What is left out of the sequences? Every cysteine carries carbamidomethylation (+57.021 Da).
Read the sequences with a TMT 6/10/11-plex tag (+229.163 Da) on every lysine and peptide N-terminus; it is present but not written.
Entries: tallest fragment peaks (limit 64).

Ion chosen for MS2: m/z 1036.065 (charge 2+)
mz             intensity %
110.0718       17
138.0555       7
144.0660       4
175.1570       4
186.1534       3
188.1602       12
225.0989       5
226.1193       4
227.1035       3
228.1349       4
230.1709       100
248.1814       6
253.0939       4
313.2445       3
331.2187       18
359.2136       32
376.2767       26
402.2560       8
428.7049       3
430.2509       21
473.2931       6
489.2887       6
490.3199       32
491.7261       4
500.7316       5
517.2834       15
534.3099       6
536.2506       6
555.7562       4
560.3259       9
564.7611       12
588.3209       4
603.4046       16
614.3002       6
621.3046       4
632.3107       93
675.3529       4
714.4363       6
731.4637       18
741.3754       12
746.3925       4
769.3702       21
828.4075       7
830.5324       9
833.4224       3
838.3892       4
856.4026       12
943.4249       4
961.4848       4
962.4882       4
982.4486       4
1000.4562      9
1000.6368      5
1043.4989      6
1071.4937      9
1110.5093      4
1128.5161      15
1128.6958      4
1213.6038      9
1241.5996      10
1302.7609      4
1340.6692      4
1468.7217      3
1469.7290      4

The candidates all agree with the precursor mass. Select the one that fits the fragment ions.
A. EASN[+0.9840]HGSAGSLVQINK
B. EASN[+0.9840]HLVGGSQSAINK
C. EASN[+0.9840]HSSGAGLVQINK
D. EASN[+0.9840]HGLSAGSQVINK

Choice C (EASN[+0.9840]HSSGAGLVQINK). Matched b and y ions per candidate: 17 for A, 10 for B, 24 for C and 13 for D.

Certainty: firm, 99%
Marked peaks:
ion	m/z
imm H	110.0718
internal HS	225.0989
internal VQ	228.1349
tag ion	230.1709
internal N[+0.9840]H	253.0939
a1	331.2187
b1	359.2136
y1	376.2767
a2	402.2560
b2	430.2509
y2-NH3	473.2931
a3	489.2887
y2	490.3199
b8-H2O++	491.7261
b8++	500.7316
b3	517.2834
b9++	536.2506
b10-H2O++	555.7562
b10++	564.7611
y3	603.4046
b4-H2O	614.3002
b11++	621.3046
b4	632.3107
y4-NH3	714.4363
y4	731.4637
a5	741.3754
b5	769.3702
a6	828.4075
y5	830.5324
b6-H2O	838.3892
b6	856.4026
b8-H2O	982.4486
b8	1000.4562
y7	1000.6368
a9	1043.4989
b9	1071.4937
b10-H2O	1110.5093
b10	1128.5161
y9	1128.6958
a11	1213.6038
b11	1241.5996
y11	1302.7609
b12	1340.6692
b13	1468.7217
b13 iso1	1469.7290